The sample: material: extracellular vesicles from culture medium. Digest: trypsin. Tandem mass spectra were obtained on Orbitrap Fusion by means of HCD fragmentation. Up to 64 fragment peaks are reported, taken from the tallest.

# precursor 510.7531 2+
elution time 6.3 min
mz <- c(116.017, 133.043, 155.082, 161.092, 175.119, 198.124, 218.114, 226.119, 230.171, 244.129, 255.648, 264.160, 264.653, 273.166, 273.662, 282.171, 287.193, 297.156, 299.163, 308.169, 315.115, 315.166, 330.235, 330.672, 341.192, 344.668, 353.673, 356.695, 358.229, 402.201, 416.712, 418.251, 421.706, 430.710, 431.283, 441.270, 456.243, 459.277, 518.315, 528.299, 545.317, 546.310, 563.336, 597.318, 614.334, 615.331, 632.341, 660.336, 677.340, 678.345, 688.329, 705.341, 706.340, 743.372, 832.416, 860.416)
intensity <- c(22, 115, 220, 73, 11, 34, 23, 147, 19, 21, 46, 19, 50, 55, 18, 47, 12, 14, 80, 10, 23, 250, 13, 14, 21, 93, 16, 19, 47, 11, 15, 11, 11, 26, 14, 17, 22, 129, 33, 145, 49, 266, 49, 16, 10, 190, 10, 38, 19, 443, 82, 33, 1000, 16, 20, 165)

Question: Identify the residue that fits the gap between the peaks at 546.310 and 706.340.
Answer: The gap comes to 160.030. The residue that fits is cysteine (C) with carbamidomethylation, residue mass 160.031.

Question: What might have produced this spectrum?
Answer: (tmt)-GATSC(cam)PGAA
Reliability: confident, 99%

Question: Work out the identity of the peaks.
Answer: y2 161.092, y3 218.114, y4 315.166, b1 287.193, b2 358.229, b3 459.277, b4 546.310, b5 706.340, b7 860.416, y4-H2O 297.156, b3-H2O 441.270, b4-H2O 528.299, b5-H2O 688.329, a2 330.235, a3 431.283, a4 518.315, a5 678.345, a7 832.416, internal PG 155.082, internal PGA 226.119, internal C(cam)PG 315.115, imm C(cam) 133.043, cleaved tag 230.171